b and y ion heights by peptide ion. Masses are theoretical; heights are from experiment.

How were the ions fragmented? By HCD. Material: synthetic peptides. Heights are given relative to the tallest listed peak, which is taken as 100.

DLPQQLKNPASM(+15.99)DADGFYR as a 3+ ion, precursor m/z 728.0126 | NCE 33
175.1190 33 y(1)
229.1183 13 b(2)
338.1823 11 y(2)
485.2507 7 y(3)
495.7029 6 y(8)++
539.2189 11 y(9)++
542.2722 100 y(4)
582.2882 11 b(5)
623.2639 38 y(11)++
657.2991 53 y(5)
680.2853 5 y(12)++
695.3723 14 b(6)
728.3362 95 y(6)
744.3328 11 y(13)++
800.8749 14 y(14)++
823.4672 6 b(7)
843.3632 70 y(7)
864.9041 20 y(15)++
928.9334 6 y(16)++
937.5101 32 b(8)
977.4598 16 y(17)++
990.3986 20 y(8)
1077.4305 71 y(9)
1148.4677 14 y(10)
1245.5205 45 y(11)
1359.5634 17 y(12)

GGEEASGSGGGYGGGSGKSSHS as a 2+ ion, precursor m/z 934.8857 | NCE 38
115.0502 46 b(2)
243.1088 65 y(2)
244.0928 100 b(3)
330.1408 42 y(3)
373.1354 49 b(4)
417.1729 44 y(4)
444.1725 14 b(5)
512.2281 5 y(11)++
531.2045 4 b(6)
540.7389 4 y(12)++
545.2678 25 y(5)
569.2496 6 y(13)++
588.2260 6 b(7)
597.7603 8 y(14)++
602.2892 40 y(6)
669.7871 7 y(16)++
675.2580 3 b(8)
689.3213 24 y(7)
713.3031 9 y(17)++
732.2795 1 b(9)
746.3428 24 y(8)
748.8217 4 y(18)++
789.3010 2 b(10)
803.3642 34 y(9)
813.3430 3 y(19)++
846.3224 2 b(11)
860.3857 73 y(10)
882.3644 2 b(21)++
1023.4490 20 y(11)
1080.4705 21 y(12)
1137.4919 23 y(13)
1194.5134 39 y(14)
1281.5454 19 y(15)
1338.5669 35 y(16)
1425.5989 34 y(17)
1496.6360 11 y(18)
1625.6786 2 y(19)
1626.6626 1 b(20)

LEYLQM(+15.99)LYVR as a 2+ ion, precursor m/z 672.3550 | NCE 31
175.1190 18 y(1)
243.1339 100 b(2)
274.1874 21 y(2)
406.1973 41 b(3)
413.2180 11 y(6)++
437.2507 28 y(3)
469.7600 11 y(7)++
519.2813 7 b(4)
550.3348 25 y(4)
551.2917 17 y(8)++
647.3399 1 b(5)
697.3702 39 y(5)
794.3753 1 b(6)
825.4287 76 y(6)
938.5128 47 y(7)
1101.5762 49 y(8)
1230.6188 9 y(9)

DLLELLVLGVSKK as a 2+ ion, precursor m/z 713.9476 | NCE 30
147.1128 21 y(1)
229.1183 100 b(2)
275.2078 8 y(2)
342.2024 62 b(3)
362.2398 24 y(3)
461.3082 6 y(4)
471.2449 65 b(4)
478.8288 4 y(9)++
518.3297 62 y(5)
543.3501 15 y(10)++
584.3290 38 b(5)
599.8921 63 y(11)++
631.4138 51 y(6)
656.4341 8 y(12)++
697.4131 32 b(6)
730.4822 74 y(7)
796.4815 22 b(7)
843.5662 77 y(8)
909.5656 5 b(8)
956.6503 60 y(9)
966.5870 7 b(9)
1085.6929 52 y(10)
1198.7770 17 y(11)

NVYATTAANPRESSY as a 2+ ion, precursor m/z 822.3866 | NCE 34
182.0812 21 y(1)
214.1186 100 b(2)
377.1819 66 b(3)
738.3417 65 y(6)
852.3846 40 y(7)
923.4218 65 y(8)
994.4589 63 y(9)
1095.5065 72 y(10)
1196.5542 55 y(11)
1267.5913 61 y(12)
1430.6547 46 y(13)

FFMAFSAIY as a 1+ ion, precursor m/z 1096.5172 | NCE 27
182.0812 5 y(1)
295.1441 87 b(2)
426.1846 90 b(3)
497.2217 100 b(4)
644.2901 27 b(5)
731.3221 18 b(6)
802.3593 32 b(7)
915.4433 11 b(8)

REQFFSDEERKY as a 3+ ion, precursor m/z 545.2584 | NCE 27
182.0812 15 y(1)
207.6084 2 b(3)++
233.6423 14 y(3)++
281.1426 3 b(4)++
286.1510 4 b(2)
298.1635 6 y(4)++
310.1761 2 y(2)
354.6768 5 b(5)++
362.6848 23 y(5)++
398.1928 9 b(6)++
414.2096 46 b(3)
420.1983 13 y(6)++
455.7063 1 b(7)++
463.7143 27 y(7)++
466.2773 6 y(3)
520.2276 1 b(8)++
537.2485 10 y(8)++
561.2780 100 b(4)
595.3198 13 y(4)
610.7828 2 y(9)++
662.7994 4 b(10)++
674.8120 1 y(10)++
708.3464 20 b(5)
724.3624 13 y(5)
726.8469 17 b(11)++
739.3333 1 y(11)++
795.3784 5 b(6)
839.3893 19 y(6)
910.4053 12 b(7)
926.4214 39 y(7)
1039.4480 2 b(8)
1073.4899 6 y(8)
1168.4906 2 b(9)
1220.5582 1 y(9)

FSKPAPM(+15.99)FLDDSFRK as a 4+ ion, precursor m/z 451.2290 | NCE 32
147.1128 6 y(1)
225.6448 4 y(3)++
235.1077 9 b(2)
266.1499 3 b(5)++
269.1608 36 y(4)++
303.2139 6 y(2)
314.6763 18 b(6)++
326.6743 22 y(5)++
363.2027 2 b(3)
388.1940 7 b(7)++
424.5411 16 y(10)+++
440.7298 16 y(7)++
448.2202 2 y(11)+++
450.2823 16 y(3)
460.2554 4 b(4)
480.5711 6 y(12)+++
514.2640 23 y(8)++
518.2703 2 b(9)++
523.2694 4 y(13)+++
531.2925 17 b(5)
537.3143 35 y(4)
552.2801 2 y(14)+++
552.6011 1 b(14)+++
575.7837 1 b(10)++
587.7817 13 y(9)++
636.3081 100 y(10)++
652.3413 33 y(5)
671.8267 13 y(11)++
720.3530 47 y(12)++
750.3474 5 b(13)++
767.3682 72 y(6)
775.3807 12 b(7)
880.4523 23 y(7)
1027.5208 20 y(8)
1174.5562 2 y(9)
1271.6089 4 y(10)

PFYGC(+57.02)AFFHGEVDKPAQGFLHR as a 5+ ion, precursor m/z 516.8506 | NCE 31
156.5926 10 y(2)++
175.1190 45 y(1)
213.1346 8 y(3)++
245.1284 79 b(2)
309.1716 44 y(8)+++
312.1779 57 y(2)
315.1795 10 y(5)++
379.2088 13 y(6)++
408.1918 16 b(3)
414.7274 14 y(7)++
423.2350 6 y(11)+++
425.2619 63 y(3)
463.2538 100 y(8)++
465.2133 15 b(4)
485.2564 7 y(13)+++
527.3013 29 y(9)++
530.9427 84 y(14)+++
572.3303 15 y(4)
579.9655 31 y(15)+++
584.8147 14 y(10)++
625.2439 14 b(5)
628.9883 37 y(16)+++
634.3489 19 y(11)++
652.6674 63 y(17)+++
657.2740 13 b(11)++
670.3052 5 b(18)+++
696.2810 20 b(6)
698.8702 6 y(12)++
706.0109 26 y(18)+++
725.0181 85 y(19)+++
727.3810 61 y(13)++
757.4104 32 y(6)
764.3217 7 b(13)++
779.3725 13 y(20)+++
795.9104 28 y(14)++
828.4475 20 y(7)
869.4446 10 y(15)++
925.5002 41 y(8)

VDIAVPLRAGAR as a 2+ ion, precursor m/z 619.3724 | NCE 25
175.1190 3 y(1)
215.1026 1 b(2)
328.1867 2 b(3)
370.7299 3 y(7)++
374.2146 1 y(4)
399.2238 5 b(4)
420.2641 1 y(8)++
455.7827 1 y(9)++
498.2922 2 b(5)
512.3247 100 y(10)++
569.8382 1 y(11)++
740.4526 4 y(7)
839.5210 1 y(8)
910.5581 1 y(9)
1063.6259 2 b(11)